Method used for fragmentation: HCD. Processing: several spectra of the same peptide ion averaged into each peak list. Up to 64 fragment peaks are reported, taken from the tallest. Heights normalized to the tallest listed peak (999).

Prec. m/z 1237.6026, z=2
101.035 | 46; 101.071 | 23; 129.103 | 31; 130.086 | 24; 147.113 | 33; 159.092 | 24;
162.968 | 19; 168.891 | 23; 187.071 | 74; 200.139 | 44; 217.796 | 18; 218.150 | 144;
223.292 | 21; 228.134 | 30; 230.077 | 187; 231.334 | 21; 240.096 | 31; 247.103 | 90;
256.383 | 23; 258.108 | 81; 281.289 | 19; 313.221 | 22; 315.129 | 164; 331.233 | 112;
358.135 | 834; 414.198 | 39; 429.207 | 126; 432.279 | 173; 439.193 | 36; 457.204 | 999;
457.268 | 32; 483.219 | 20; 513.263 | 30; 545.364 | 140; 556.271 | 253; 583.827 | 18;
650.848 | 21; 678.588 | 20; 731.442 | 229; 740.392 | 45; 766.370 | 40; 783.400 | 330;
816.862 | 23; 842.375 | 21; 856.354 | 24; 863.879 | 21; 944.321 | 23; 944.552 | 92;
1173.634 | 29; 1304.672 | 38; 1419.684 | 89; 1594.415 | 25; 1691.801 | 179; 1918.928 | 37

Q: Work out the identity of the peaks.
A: 147.113 = y1; 218.150 = y2; 331.233 = y3; 432.279 = y4; 545.364 = y5; 731.442 = y6; 944.552 = y8; 1173.634 = y10; 1304.672 = y11; 1419.684 = y12; 1691.801 = y15; 1918.928 = y17; 101.035 = b1; 230.077 = b2; 358.135 = b3; 457.204 = b4; 556.271 = b5; 783.400 = b7; 129.103 = y1-H2O; 130.086 = y1-NH3; 200.139 = y2-H2O; 313.221 = y3-H2O; 439.193 = b4-H2O; 766.370 = b7-NH3; 429.207 = a4; 228.134 = internal QV; 240.096 = internal EQ-H2O; 258.108 = internal EQ; 101.071 = imm. Q; 159.092 = imm. W

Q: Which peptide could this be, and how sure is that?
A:
1) [Carbamyl]-GEQVVNIGSQDMNDNVWLTLAK (secure, 99%)

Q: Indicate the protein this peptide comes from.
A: L-asparaginase 2 (ansB, P00805), residues 72 to 93.

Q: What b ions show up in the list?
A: b1, b2, b3, b4, b5 and b7.